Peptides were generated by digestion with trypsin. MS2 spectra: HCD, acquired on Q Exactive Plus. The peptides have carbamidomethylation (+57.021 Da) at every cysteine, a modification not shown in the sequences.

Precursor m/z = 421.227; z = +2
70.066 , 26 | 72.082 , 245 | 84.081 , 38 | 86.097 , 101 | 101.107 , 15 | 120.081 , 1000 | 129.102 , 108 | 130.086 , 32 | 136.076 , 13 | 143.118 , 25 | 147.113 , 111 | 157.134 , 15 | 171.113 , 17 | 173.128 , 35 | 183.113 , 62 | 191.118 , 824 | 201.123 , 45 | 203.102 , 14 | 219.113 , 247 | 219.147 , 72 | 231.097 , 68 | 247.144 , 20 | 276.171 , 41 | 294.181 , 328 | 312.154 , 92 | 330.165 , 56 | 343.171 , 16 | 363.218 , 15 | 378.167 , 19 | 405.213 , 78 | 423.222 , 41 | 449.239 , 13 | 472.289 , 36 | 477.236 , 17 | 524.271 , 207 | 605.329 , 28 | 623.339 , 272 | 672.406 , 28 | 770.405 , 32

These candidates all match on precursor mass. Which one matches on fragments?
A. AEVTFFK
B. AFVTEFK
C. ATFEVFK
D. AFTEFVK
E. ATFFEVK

(B)
Match counts for b and y ions: 3 for A, 7 for B, 3 for C, 4 for D and 2 for E.

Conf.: 0.99
Peak annotations:
y1 +K	147.113
y2 +F	294.181
y3 +E	423.222
y4 +T	524.271
y5 +V	623.339
y6 +F	770.405
b2 +AF	219.113
y1-H2O	129.102
y1-NH3	130.086
y2-H2O	276.171
y3-H2O	405.213
y5-H2O	605.329
a2	191.118
internal VT-CO	173.128
internal VT-H2O	183.113
internal VT	201.123
internal TE-CO	203.102
internal FV-CO	219.147
internal TE	231.097
internal FV	247.144
internal VTE-H2O	312.154
internal VTE	330.165
internal TEF	378.167
internal FVTE	477.236
imm V	72.082
imm K-NH3	84.081
imm K	101.107
imm F	120.081